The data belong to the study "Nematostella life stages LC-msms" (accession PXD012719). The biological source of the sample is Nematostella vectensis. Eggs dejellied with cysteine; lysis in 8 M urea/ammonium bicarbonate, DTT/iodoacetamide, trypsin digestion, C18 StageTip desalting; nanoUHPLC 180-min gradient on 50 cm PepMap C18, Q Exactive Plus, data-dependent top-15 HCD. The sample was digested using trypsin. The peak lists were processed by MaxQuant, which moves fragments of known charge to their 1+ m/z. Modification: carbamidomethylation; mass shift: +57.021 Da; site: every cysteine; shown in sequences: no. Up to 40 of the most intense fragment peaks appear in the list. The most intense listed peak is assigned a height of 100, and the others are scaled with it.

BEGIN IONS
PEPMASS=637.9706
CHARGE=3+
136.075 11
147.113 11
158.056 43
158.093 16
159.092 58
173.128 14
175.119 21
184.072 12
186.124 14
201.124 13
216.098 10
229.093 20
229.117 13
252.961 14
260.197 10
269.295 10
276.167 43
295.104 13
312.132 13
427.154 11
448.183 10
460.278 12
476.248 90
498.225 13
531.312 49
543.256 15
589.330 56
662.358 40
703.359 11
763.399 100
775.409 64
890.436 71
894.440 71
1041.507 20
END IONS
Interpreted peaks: 147.113 -> y(1)+ +K | 260.197 -> y(2)+ +I | 460.278 -> y(4)+ +AE | 531.312 -> y(5)+ +A | 662.358 -> y(6)+ +M | 763.399 -> y(7)+ +T | 894.440 -> y(8)+ +M | 1041.507 -> y(9)+ +F | 158.056 -> b(1)+ +[Carbamyl]-N | 229.093 -> b(2)+ +A | 543.256 -> b(5)+ +TNV | 312.132 -> b(3)-H2O+ | 427.154 -> b(4)-NH3+ | 201.124 -> int(VE-CO) | 216.098 -> int(TN) | 229.117 -> int(VE)
Suggested sequence: [Carbamyl]-NATNVEQAFMTMAAEIK (90%)
PTMs: carbamylation on the N-terminus; Calculated mass: 1910.8866 Da; Error: +1.7 ppm; Intensity explained: 46%; Order taken from the database: T3-V5, E6-A8, A14-E15